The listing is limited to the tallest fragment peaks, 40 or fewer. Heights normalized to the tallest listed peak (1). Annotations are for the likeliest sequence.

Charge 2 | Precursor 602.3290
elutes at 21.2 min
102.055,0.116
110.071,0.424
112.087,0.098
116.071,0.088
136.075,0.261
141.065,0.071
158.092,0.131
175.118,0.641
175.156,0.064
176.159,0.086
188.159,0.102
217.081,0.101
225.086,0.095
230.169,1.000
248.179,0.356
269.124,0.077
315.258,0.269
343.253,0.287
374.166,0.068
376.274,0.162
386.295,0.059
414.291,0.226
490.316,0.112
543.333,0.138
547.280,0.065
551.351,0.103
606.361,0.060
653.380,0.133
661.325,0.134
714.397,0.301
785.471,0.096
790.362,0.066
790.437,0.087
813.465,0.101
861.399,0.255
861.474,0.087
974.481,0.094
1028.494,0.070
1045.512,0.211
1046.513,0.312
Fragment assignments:
- cleaved tag, 230.169
- y1, 175.118
- b5, 714.397
- b1, 343.253
- a1, 315.258
- y8, 861.399
- b2, 414.291
- b3, 543.333
- y6, 661.325
- y1-NH3, 158.092
- immonium E, 102.055
- b6, 813.465
- immonium R-NH3, 112.087
- a6, 785.471
- y3-NH3, 374.166
- y7, 790.362
- y5, 547.280
- a2, 386.295
Best match: (+229.16)-IAENGVSER (confidence 0.99)
Mods: a TMT 6/10/11-plex tag on the N-terminus | Chemical formula: C47[13C]4H87N14[15N]O18 | Calculated mass: 1202.6458 Da | Share of listed intensity explained: 56% | Backbone bonds with an ion: 7 of 8 | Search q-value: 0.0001 | Protein's organism: Homo sapiens | Precursor neutral mass: 1202.643 Da

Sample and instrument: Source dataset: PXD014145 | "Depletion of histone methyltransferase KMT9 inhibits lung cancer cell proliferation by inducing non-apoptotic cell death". This sample is of Homo sapiens origin. Recorded for this sample: strain: A549; material: cells; time: 3 days after transfection; medium: DMEM with 10% fetal calf serum; mixed conditions: siControl and siKMT9alpha knock-down, 4 replicates each. Peptides were generated by digestion with trypsin. The instrument in this experiment was Q Exactive; ions were fragmented by HCD.